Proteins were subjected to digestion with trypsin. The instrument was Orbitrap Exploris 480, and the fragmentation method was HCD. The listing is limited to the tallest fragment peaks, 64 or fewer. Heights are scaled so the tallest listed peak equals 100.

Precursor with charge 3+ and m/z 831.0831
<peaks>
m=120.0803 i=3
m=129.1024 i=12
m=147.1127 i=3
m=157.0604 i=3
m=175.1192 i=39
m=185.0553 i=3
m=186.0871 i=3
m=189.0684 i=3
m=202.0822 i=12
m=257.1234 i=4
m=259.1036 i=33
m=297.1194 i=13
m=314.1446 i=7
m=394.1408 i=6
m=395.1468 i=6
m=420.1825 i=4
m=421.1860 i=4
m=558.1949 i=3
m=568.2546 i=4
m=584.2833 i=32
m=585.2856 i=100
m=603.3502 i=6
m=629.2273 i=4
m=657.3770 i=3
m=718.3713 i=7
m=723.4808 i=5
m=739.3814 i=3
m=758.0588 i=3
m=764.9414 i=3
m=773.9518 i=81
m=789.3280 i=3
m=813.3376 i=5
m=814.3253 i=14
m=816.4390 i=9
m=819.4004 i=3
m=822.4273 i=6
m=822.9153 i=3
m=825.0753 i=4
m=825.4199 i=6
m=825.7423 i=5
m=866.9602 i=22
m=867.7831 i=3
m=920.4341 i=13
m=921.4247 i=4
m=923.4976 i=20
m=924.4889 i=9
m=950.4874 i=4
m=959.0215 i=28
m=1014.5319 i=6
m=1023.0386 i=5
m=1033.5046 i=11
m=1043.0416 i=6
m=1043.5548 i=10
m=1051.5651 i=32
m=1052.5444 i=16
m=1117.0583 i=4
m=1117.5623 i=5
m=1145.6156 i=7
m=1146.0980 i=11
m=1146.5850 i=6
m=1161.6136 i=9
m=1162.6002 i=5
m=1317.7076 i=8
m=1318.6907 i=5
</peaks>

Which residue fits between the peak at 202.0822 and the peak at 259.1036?
The difference is 57.0214, which corresponds to glycine (G), residue mass 57.0215.

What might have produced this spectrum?
- SNGMGQALTSNLGVKISDDQNTLK [90%]

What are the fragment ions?
147.11 y1; 603.35 y5; 718.37 y6; 920.43 y8; 1033.50 y9; 1161.61 y10; 1317.71 y12; 816.44 y15++; 866.96 y16++; 923.50 y17++; 959.02 y18++; 1023.04 y19++; 1051.57 y20++; 1117.06 y21++; 202.08 b2; 259.10 b3; 129.10 y1-H2O; 950.49 y18-NH3++; 1014.53 y19-NH3++; 1043.04 y20-NH3++; 185.06 b2-NH3; 558.19 b6-NH3; 629.23 b7-NH3; 825.08 precursor-H2O+++; 825.42 precursor-NH3+++; 257.12 int GQA; 1117.56 y21++ M+1